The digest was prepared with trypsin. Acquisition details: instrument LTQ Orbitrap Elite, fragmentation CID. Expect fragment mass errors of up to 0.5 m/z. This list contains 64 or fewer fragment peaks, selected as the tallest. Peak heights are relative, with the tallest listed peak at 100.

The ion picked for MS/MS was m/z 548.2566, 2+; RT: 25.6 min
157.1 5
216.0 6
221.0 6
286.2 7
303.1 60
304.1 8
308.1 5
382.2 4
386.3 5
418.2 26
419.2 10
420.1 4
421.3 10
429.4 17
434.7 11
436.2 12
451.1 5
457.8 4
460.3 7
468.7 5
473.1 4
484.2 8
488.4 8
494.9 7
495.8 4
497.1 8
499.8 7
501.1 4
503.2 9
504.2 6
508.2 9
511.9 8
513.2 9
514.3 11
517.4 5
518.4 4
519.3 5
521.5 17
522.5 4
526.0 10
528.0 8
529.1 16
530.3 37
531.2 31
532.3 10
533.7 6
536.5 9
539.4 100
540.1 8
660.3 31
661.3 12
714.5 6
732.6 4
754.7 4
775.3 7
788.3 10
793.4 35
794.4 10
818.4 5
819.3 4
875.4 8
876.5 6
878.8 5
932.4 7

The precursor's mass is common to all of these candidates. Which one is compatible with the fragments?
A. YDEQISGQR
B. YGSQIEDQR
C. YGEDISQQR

B
Matching b and y ions: 4 for A, 10 for B and 6 for C.

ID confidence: near certain
Fragment ions:
- 539.4: precursor-H2O 2+
- 303.1: y2
- 793.4: b7
- 660.3: y5
- 418.2: y3
- 429.4: y7-H2O 2+
- 436.2: b4
- 794.4: b7 isotope
- 419.2: y3 isotope
- 788.3: y6
- 875.4: y7
- 775.3: b7-H2O
- 286.2: y2-NH3
- 932.4: y8
- 221.0: b2
- 157.1: y1-H2O
- 308.1: b3